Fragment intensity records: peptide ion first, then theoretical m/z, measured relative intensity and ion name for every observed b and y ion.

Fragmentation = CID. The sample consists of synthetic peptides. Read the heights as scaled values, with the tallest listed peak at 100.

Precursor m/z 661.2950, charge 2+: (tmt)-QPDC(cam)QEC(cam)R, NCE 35
964.3611 <100.0> y7
570.3085 <93.0> b3
752.2814 <86.0> y5
358.2288 <68.0> b1
335.1496 <38.0> y2
987.4403 <34.0> b6
1147.4709 <12.0> b7
858.3977 <11.0> b5
376.6443 <9.0> y5^2+
592.2508 <7.0> y4
730.3391 <7.0> b4
867.3083 <7.0> y6
455.2816 <4.0> b2
464.1922 <4.0> y3
434.1578 <3.0> y6^2+

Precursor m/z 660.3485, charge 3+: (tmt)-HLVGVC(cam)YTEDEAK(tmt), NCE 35
766.8663 <100.0> b11^2+
644.8315 <58.0> b9^2+
447.3128 <51.0> y2
376.2757 <47.0> y1
802.3848 <44.0> b12^2+
702.3450 <43.0> b10^2+
691.3824 <36.0> y4
448.2547 <25.0> b6^2+
576.3555 <20.0> y3
636.4031 <17.0> b4
735.4715 <16.0> b5
820.4250 <16.0> y5
529.7864 <15.0> b7^2+
580.3102 <14.0> b8^2+
622.7869 <13.0> y8^2+
921.4727 <12.0> y6
579.3816 <9.0> b3
895.5021 <5.0> b6
368.2394 <4.0> b5^2+
542.7716 <4.0> y7^2+
1058.5654 <4.0> b7
1084.5360 <4.0> y7
461.2400 <3.0> y6^2+
480.3132 <3.0> b2
367.2291 <2.0> b1
700.8319 <2.0> y10^2+
318.7052 <1.0> b4^2+
806.9081 <1.0> y12^2+

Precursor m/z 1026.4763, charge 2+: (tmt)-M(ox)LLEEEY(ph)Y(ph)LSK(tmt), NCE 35
732.4163 <100.0> b4
990.5015 <95.0> b6
603.3737 <84.0> b3
376.2757 <74.0> y1
861.4589 <72.0> b5
1562.6630 <66.0> y9
463.3078 <63.0> y2
1675.7471 <50.0> y10
1062.4512 <43.0> y5
490.2897 <42.0> b2
377.2056 <40.0> b1
1676.6769 <38.0> b10
819.4215 <37.0> y4
576.3918 <34.0> y3
1589.6449 <32.0> b9
1233.5311 <12.0> b7
1449.5790 <12.0> y8
1320.5364 <8.0> y7
1476.5608 <8.0> b8
660.7718 <6.0> y7^2+
1191.4938 <4.0> y6

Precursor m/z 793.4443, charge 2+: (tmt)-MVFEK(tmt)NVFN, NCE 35
727.4175 <100.0> b8^2+
653.8833 <89.0> b7^2+
604.3491 <40.0> b6^2+
736.3901 <33.0> b4
361.2107 <12.0> b1
460.2791 <12.0> b2
850.4984 <11.0> y5
1126.6094 <11.0> y7
547.3276 <9.0> b5^2+
1225.6779 <9.0> y8
607.3475 <7.0> b3
979.5410 <5.0> y6
1093.6479 <3.0> b5
613.3425 <1.0> y8^2+
1207.6909 <1.0> b6
1306.7594 <1.0> b7

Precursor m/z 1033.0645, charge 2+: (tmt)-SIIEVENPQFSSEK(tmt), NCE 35
1051.5621 <100.0> y7
672.4130 <72.0> b4
900.5240 <66.0> b6
1014.5669 <60.0> b7
1165.6051 <53.0> y8
771.4814 <45.0> b5
1294.6477 <45.0> y9
1393.7161 <31.0> y10
543.3704 <30.0> b3
679.3824 <26.0> y4
430.2863 <25.0> b2
826.4508 <24.0> y5
1522.7587 <21.0> y11
1635.8428 <14.0> y12
376.2757 <13.0> y1
592.3503 <13.0> y3
954.5094 <12.0> y6
1239.6782 <10.0> b9
317.2022 <9.0> b1
1386.7467 <8.0> b10
505.3183 <7.0> y2
1689.8533 <6.0> b13
1473.7787 <4.0> b11
1748.9268 <4.0> y13
1111.6196 <3.0> b8
1560.8107 <1.0> b12

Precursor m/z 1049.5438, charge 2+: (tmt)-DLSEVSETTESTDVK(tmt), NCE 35
475.3441 <100.0> y2
674.3558 <80.0> b4
1325.6633 <70.0> y10
1623.7435 <68.0> b13
773.4243 <60.0> b5
1109.5887 <44.0> y8
778.4508 <41.0> y5
989.4989 <39.0> b7
1424.7318 <30.0> y11
1320.6368 <28.0> b10
1008.5411 <27.0> y7
376.2757 <26.0> y1
860.4563 <25.0> b6
345.1971 <22.0> b1
545.3132 <21.0> b3
1090.5465 <20.0> b8
1238.6313 <19.0> y9
907.4934 <17.0> y6
458.2812 <16.0> b2
1722.8119 <16.0> b14
1640.8064 <15.0> y13
590.3711 <12.0> y3
691.4188 <11.0> y4
1753.8905 <11.0> y14
1407.6688 <10.0> b11
1553.7744 <9.0> y12
1191.5942 <7.0> b9
1508.7166 <3.0> b12
777.3908 <2.0> y12^2+

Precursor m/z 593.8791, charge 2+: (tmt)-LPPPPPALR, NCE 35
844.5040 <100.0> y8
343.2543 <48.0> b1
422.7556 <14.0> y8^2+
650.3984 <5.0> y6
325.7029 <4.0> y6^2+
374.2292 <4.0> y7^2+
747.4512 <4.0> y7
440.3070 <2.0> b2
277.1765 <1.0> y5^2+
553.3456 <1.0> y5
1012.6393 <1.0> b8